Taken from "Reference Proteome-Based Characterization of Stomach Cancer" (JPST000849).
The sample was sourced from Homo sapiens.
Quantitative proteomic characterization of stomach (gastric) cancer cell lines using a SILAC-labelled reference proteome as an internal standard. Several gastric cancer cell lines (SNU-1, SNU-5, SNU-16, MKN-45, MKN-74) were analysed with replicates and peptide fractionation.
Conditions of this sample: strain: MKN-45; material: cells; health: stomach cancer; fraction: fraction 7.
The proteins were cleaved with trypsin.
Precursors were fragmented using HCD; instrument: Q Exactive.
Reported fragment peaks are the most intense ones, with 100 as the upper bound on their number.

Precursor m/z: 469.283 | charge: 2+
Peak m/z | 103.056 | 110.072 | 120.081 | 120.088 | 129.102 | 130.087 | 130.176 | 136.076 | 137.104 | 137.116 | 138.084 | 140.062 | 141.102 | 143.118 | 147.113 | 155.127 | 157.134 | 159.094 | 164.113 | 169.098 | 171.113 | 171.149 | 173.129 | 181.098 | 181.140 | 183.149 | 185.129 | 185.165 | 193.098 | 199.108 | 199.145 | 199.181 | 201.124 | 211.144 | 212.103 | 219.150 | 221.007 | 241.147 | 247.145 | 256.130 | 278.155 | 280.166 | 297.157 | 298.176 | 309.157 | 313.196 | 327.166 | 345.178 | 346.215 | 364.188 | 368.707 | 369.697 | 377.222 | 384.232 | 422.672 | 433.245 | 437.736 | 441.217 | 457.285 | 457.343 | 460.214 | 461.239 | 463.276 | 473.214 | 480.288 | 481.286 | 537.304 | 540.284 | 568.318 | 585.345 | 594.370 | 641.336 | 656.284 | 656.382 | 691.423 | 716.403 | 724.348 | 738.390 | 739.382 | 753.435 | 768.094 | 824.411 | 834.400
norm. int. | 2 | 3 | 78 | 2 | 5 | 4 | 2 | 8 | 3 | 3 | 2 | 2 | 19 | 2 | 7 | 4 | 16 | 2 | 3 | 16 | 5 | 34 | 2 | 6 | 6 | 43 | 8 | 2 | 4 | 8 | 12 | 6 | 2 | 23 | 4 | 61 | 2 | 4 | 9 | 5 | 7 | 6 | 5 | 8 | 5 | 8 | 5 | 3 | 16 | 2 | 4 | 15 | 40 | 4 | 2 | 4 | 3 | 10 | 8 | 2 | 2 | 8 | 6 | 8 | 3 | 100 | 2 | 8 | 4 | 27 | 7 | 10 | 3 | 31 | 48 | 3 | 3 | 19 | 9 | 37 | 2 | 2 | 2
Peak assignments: imm F = 120.081, y1-H2O = 137.116, y1 = 155.127, a2 = 219.150, y5²⁺ = 241.147, b2 = 247.145, int PAS = 256.130, y3 = 313.196, int PASA = 327.166, y7²⁺ = 346.215, y4 = 384.232, b4 = 457.285, y5-H2O = 463.276, y5 = 481.286, int PLPASA = 537.304, y6 = 594.370, y7 = 691.423
ID: FVPLPASAK[Label:13C(6)15N(2)]
Conf.: 99%
Monoisotopic mass: 936.5524 Da | Share of listed intensity explained: 40% | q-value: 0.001 | Taxon: Homo sapiens | Observed mass: 936.551 Da